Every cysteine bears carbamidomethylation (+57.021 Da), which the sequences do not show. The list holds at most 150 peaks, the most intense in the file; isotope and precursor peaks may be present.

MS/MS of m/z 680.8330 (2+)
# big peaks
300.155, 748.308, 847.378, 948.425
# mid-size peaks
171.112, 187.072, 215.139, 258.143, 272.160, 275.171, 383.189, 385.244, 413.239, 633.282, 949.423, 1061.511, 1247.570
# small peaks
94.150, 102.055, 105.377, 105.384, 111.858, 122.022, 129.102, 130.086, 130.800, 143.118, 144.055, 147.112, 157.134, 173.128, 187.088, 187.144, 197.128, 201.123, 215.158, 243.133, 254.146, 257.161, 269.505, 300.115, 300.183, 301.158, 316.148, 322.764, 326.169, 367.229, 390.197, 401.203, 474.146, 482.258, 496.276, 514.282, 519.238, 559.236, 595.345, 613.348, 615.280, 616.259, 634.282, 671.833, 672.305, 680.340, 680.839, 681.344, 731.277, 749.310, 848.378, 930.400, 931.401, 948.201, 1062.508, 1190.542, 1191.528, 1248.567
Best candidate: no peptide assigned

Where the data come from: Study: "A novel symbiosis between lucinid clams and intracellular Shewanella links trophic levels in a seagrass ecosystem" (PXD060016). Experimental condition: organism: Loripes orbiculatus with symbionts (Candidatus Thiodiazotropha taylori, Shewanella sp.); material: gill tissue; setting: intertidal seagrass sediment. Peptides were produced with trypsin as the protease. Mass spectrometer: Q Exactive HF. Fragmentation method: HCD.